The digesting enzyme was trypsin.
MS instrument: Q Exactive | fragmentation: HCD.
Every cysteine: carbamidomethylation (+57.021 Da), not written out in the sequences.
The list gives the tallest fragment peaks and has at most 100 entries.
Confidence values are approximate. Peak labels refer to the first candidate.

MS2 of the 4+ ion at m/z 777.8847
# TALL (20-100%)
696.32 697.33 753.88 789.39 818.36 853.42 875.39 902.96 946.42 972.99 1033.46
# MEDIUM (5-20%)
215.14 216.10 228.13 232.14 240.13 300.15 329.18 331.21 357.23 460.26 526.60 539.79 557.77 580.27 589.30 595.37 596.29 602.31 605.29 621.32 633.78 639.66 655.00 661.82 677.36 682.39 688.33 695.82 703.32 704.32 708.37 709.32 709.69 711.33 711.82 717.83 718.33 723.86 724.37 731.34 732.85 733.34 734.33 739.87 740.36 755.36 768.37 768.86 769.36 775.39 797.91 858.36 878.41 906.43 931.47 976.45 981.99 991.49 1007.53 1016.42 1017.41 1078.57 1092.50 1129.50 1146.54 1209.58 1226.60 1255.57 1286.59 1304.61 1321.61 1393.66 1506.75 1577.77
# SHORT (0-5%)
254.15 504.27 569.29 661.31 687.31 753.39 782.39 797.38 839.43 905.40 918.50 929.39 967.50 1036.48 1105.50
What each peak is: a2 215.14; internal-SAG 216.10; internal-QV 228.13; y2 232.14; internal-N[Deamidated]AI 300.15; internal-ISAG 329.18; y3 331.21; y4 460.26; b15+++ 526.60; b16+++ 569.29; b5 580.27; y5 589.30; b17+++ 602.31; b18+++ 621.32; b19+++ 655.00; b12++ 661.82; b13-H2O++ 688.33; b13++ 697.33; y6 704.32; b6 708.37; b14++ 753.88; b15++ 789.39; y7 818.36; b16++ 853.42; y8-NH3 858.36; y8 875.39; b17++ 902.96; b8 918.50; y9-NH3 929.39; b18++ 931.47; y9 946.42; b19-H2O++ 972.99; b19++ 981.99; y10-NH3 1016.42; y10 1033.46; y11 1146.54; y13-H2O 1286.59; y13 1304.61; b13 1393.66; b14 1506.75
Candidate peptides:
* IEEHAKPISDSN[Deamidated]AIAQVGTISAGNDEEVGR (0.90)
PTMs: deamidation on N12 | Molecular formula: C129H210N38O51 | Theoretical neutral mass: 3107.5007 Da | Precursor mass error: +2.9 ppm | Share of listed intensity explained: 61% | Bonds covered: 20 of 29